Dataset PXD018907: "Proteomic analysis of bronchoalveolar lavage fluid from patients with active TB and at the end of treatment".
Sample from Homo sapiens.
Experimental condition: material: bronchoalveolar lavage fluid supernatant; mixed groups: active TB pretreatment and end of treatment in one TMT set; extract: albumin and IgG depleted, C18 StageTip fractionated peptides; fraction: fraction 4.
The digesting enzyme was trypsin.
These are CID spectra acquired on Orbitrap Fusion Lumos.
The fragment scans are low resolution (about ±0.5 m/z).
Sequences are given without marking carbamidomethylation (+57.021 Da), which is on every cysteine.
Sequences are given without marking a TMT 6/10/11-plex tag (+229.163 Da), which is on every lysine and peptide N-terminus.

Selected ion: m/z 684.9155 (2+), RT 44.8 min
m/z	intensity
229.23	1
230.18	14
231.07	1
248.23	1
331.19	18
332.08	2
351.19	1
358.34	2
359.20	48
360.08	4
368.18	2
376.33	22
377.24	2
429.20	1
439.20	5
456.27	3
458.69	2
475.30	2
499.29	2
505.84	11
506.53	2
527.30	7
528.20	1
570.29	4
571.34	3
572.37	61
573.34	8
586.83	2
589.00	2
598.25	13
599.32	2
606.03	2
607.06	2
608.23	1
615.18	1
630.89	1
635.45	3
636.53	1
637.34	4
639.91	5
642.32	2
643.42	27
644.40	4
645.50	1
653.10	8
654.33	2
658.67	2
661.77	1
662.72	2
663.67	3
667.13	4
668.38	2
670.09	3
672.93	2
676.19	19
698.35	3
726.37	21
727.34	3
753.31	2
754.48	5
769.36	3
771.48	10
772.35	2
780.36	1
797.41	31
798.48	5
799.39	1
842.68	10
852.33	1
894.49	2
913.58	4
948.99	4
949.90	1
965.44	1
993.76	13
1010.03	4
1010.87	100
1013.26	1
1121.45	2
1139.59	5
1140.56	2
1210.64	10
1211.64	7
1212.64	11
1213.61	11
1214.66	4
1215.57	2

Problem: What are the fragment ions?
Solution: 331.19 -> a1, 359.20 -> b1, 360.08 -> b1 iso1, 376.33 -> y1, 377.24 -> y1 iso1, 456.27 -> b2, 505.84 -> y8++, 527.30 -> b3, 528.20 -> b3 iso1, 570.29 -> a4, 572.37 -> y3, 573.34 -> y3 iso1, 598.25 -> b4, 599.32 -> b4 iso1, 643.42 -> y4, 644.40 -> y4 iso1, 676.19 -> precursor-H2O++, 698.35 -> a5, 726.37 -> b5, 727.34 -> b5 iso1, 754.48 -> y5-NH3, 771.48 -> y5, 772.35 -> y5 iso1, 797.41 -> b6, 798.48 -> b6 iso1, 842.68 -> y6, 894.49 -> b7, 913.58 -> y7

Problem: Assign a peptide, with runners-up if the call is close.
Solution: EPAAQAPVK
Probability: 0.99
Alternative assignments: none in contention

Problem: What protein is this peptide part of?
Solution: Immunoglobulin delta heavy chain (P0DOX3), residues 395 to 403; the same sequence is also encoded elsewhere (other genes: 1).

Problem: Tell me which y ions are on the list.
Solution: y1, y3, y4, y5, y6, y7 and y8.

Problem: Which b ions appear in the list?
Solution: b1, b2, b3, b4, b5, b6 and b7.